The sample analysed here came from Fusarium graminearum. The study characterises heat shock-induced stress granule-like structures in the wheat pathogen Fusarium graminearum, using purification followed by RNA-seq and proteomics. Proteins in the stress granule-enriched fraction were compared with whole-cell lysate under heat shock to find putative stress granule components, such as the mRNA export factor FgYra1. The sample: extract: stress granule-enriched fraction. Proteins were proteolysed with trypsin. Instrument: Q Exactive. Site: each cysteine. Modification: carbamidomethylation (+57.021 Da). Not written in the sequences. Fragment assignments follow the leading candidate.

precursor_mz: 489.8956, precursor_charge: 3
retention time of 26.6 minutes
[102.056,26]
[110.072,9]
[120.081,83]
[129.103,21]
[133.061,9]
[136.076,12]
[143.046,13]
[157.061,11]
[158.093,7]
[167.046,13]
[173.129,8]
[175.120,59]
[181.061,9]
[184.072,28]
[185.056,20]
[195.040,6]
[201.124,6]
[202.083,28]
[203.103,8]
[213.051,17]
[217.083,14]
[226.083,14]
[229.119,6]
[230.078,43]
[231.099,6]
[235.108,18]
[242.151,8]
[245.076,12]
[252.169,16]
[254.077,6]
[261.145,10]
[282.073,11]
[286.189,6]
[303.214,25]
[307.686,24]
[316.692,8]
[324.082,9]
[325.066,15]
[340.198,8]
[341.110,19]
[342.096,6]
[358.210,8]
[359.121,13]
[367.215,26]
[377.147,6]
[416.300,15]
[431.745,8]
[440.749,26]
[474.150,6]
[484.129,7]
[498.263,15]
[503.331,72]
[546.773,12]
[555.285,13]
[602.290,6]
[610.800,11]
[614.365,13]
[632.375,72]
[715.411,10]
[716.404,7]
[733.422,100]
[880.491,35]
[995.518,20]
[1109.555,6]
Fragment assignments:
733.422  y6
120.081  F immonium
632.375  y5
503.331  y4
175.120  y1
230.078  b2
880.491  y7
202.083  a2
440.749  y7^2
367.215  y6^2
102.056  E immonium
303.214  y2
307.686  y5-H2O^2
995.518  y8
341.110  b3-H2O
213.051  b2-NH3
252.169  y4^2
416.300  y3
498.263  y8^2
217.083  internal ES
555.285  y9^2
359.121  b3
614.365  y5-H2O
245.076  internal DE
546.773  y9-NH3^2
610.800  y10-H2O^2
715.411  y6-H2O
316.692  y5^2
173.129  internal SI-CO
431.745  y7-H2O^2
358.210  y6-H2O^2
203.103  internal TE-CO
158.093  y1-NH3
286.189  y2-NH3
1109.555  y9
231.099  internal TE
342.096  b3-NH3
201.124  internal SI
474.150  internal DEND
377.147  internal NDF
Candidates:
1. NDENDFTESIKR	confident, 99%
PTMs: none
Theoretical neutral mass: 1466.6638 Da
Precursor error: +0.8 ppm
Explained intensity: 77%
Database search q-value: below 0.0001
From protein: Kynurenine formamidase (FUG_LOCUS122243, A0A2H3HJ53)
Residues: 57-68
Species: Gibberella zeae